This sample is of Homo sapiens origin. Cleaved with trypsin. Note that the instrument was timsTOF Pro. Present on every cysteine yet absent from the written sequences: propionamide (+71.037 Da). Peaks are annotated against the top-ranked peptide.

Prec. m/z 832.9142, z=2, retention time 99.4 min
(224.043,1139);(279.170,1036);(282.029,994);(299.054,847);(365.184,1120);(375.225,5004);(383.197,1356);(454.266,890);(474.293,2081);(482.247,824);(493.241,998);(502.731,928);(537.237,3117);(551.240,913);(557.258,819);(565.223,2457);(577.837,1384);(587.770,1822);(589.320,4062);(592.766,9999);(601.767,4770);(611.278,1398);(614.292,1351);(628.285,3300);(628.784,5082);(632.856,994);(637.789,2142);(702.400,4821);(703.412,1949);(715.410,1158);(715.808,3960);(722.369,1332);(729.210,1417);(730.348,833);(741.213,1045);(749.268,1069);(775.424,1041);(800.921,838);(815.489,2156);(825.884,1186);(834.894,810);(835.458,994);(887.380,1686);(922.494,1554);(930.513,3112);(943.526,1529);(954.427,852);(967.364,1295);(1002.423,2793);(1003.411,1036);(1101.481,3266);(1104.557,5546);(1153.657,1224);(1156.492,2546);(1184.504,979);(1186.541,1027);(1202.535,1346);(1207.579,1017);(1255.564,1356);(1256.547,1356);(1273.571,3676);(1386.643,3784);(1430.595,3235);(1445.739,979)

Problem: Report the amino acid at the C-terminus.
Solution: Residue: phenylalanine (F).

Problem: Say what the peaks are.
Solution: 279.170 [y2], 551.240 [b8^2], 592.766 [b9-H2O^2], 601.767 [b9^2], 611.278 [b4], 628.285 [b10-H2O^2], 628.784 [b10-H2O^2 13C], 887.380 [b6], 1002.423 [b7], 1101.481 [b8], 1184.504 [b9-H2O], 1202.535 [b9], 1255.564 [b10-H2O], 1273.571 [b10], 1386.643 [b11]

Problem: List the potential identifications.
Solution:
#1 WIHCFEDVTAIIF (confidence 0.99)

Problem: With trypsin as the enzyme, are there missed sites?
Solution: No missed cleavages.

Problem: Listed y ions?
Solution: y2.

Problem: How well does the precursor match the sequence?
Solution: We calculate m/z 832.9107, so the error is +4.2 ppm.

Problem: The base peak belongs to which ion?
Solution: The peak at m/z 592.766 belongs to b9-H2O^2, i.e. the first 9 residues (WIHCFEDVT), charge 2+ after loss of water.